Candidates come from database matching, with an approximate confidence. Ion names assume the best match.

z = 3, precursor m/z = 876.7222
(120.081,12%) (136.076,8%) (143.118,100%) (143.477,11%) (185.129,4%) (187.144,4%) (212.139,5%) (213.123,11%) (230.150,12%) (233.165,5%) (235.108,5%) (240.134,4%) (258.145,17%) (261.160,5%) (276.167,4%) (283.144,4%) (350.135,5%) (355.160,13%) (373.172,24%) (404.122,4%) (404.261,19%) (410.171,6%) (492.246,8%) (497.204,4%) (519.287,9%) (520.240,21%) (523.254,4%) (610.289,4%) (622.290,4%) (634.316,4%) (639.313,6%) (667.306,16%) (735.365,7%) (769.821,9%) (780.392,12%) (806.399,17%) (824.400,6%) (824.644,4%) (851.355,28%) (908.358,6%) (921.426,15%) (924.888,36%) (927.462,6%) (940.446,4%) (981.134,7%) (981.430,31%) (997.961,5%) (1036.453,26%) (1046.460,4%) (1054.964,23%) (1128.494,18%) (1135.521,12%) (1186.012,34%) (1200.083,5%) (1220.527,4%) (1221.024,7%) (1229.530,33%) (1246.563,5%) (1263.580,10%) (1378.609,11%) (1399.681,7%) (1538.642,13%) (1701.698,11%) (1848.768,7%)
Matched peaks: 404.261 y3 +TRK | 519.287 y4 +D | 634.316 y5 +D | 735.365 y6 +T | 806.399 y7 +A | 921.426 y8 +D | 1036.453 y9 +D | 1135.521 y10 +V | 1263.580 y11 +Q | 1378.609 y12 +D | 1538.642 y13 +C[Carbamidomethyl] | 769.821 y13^2 | 1701.698 y14 +Y | 851.355 y14^2 | 1848.768 y15 +F | 924.888 y15^2 | 981.430 y16^2 +L | 1054.964 y17^2 +F | 1128.494 y18^2 +F | 1186.012 y19^2 +D | 1229.530 y20^2 +S | 258.145 b2 +[Carbamidomethyl]-IS | 373.172 b3 +D | 520.240 b4 +F | 667.306 b5 +F | 780.392 b6 +L | 927.462 b7 +F | 1246.563 y11-NH3 | 1046.460 y17-NH3^2 | 1220.527 y20-H2O^2 | 1221.024 y20-NH3^2 | 240.134 b2-H2O | 355.160 b3-H2O | 143.118 a1 | 230.150 a2 | 492.246 a4 | 639.313 a5 | 233.165 int FL-CO | 261.160 int FL | 350.135 int SDF | 404.122 int C[Carbamidomethyl]DQ | 410.171 int DFF | 497.204 int SDFF | 523.254 int DFFL | 120.081 immonium F | 136.076 immonium Y
Best match: [Carbamidomethyl]-ISDFFLFYC[Carbamidomethyl]DQVDDATDDTRK [0.85]
Chemical formula: C115H166N28O41S
Theoretical neutral mass: 2627.1486 Da
Protein's organism: Caenorhabditis elegans
Residues the ladder does not order: T19-K21

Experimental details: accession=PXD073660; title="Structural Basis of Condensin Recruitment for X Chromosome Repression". Organism of origin: Caenorhabditis elegans. Protein cleavage by trypsin. Tandem mass spectra were obtained on Orbitrap Ascend.